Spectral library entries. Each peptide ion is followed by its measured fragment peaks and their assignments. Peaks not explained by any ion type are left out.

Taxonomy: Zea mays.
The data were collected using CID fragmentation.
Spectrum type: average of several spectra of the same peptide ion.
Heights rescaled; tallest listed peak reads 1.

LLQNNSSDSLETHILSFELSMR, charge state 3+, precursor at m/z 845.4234
355.228; 0.37 b3
469.271; 0.13 b4
583.308; 0.25 b5
667.343; 0.14 y11++
670.340; 0.12 b6
720.333; 0.14 b13++
731.858; 0.10 y12++
732.369; 0.11 y12++ isotope
768.358; 0.13 b14-NH3++
770.022; 1.00 y20+++
776.873; 0.11 b14++
777.378; 0.21 b14++ isotope
782.375; 0.12 y6
807.716; 0.30 y21+++
831.921; 0.16 y14++
833.418; 0.12 b15++
839.408; 0.14 precursor-H2O+++
839.738; 0.54 precursor-NH3+++
869.404; 0.28 y7
932.946; 0.31 y16++
976.460; 0.27 y17++
976.964; 0.41 y17++ isotope
982.488; 0.29 y8
1033.483; 0.28 y18++
1090.506; 0.71 y19++
1146.022; 0.16 y20-NH3++
1154.534; 0.45 y20++
Confidence: 99%